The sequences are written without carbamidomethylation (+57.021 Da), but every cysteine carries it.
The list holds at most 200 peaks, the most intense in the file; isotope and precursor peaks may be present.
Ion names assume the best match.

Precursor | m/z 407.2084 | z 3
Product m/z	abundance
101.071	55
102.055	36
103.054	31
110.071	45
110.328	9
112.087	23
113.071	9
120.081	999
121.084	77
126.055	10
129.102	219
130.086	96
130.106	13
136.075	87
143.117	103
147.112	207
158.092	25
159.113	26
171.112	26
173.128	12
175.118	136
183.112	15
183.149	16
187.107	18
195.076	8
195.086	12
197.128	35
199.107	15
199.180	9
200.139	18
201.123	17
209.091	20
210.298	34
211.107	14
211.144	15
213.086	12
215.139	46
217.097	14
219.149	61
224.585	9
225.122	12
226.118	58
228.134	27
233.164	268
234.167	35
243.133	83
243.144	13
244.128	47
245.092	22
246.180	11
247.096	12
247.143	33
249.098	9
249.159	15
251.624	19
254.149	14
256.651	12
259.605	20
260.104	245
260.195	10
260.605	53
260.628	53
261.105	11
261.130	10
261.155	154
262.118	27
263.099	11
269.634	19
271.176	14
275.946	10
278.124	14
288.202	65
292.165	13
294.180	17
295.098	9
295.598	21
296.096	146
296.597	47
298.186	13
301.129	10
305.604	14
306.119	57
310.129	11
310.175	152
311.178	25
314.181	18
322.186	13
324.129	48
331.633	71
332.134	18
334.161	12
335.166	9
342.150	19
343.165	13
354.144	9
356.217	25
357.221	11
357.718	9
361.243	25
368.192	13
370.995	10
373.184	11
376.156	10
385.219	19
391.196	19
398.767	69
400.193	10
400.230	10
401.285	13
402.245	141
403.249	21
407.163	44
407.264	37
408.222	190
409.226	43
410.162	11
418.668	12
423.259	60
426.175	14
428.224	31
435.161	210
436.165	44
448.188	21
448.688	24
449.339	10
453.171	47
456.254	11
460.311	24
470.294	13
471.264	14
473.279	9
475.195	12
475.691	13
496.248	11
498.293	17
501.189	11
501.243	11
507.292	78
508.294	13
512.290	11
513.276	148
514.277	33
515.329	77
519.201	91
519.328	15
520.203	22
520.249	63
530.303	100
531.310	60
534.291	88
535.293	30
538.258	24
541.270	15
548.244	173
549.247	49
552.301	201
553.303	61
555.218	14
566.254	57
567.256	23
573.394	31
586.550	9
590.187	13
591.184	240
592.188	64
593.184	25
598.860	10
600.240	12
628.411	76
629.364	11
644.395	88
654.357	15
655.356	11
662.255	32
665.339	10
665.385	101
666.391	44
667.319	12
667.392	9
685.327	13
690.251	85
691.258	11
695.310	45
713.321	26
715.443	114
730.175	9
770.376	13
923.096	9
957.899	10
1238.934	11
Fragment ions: {"147.112": "y1 +K", "261.155": "y2 +N", "507.292": "y4 +VF", "254.149": "y4 2+", "654.357": "y5 +F", "324.129": "b3 +EGH", "453.171": "b4 +E", "566.254": "b5 +L", "713.321": "b6 +F", "129.102": "y1-H2O", "130.086": "y1-NH3", "243.144": "y2-H2O", "244.128": "y2-NH3", "391.196": "y3-NH3", "306.119": "b3-H2O", "435.161": "b4-H2O", "548.244": "b5-H2O", "695.310": "b6-H2O", "102.055": "a1", "538.258": "a5", "685.327": "a6", "110.071": "immonium H", "120.081": "immonium F", "121.084": "immonium F isotope", "130.106": "y1-H2O isotope", "436.165": "b4-H2O isotope", "508.294": "y4 isotope", "549.247": "b5-H2O isotope", "567.256": "b5 isotope", "655.356": "y5 isotope"}
Peptide call: EGHELFVFNK [99%]
Bonds covered: 6 of 9; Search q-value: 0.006; Neutral mass: 1218.603 Da

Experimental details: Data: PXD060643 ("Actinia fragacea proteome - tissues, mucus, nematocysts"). This sample is of Actinia fragacea origin. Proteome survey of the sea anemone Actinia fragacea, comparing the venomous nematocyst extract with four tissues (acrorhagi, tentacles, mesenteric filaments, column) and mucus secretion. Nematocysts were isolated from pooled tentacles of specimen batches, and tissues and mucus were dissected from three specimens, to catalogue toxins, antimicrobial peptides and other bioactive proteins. The sample: extract: SDT buffer protein extract, trypsin digest. Protein digestion was performed with trypsin. Spectra were acquired on Q Exactive HF.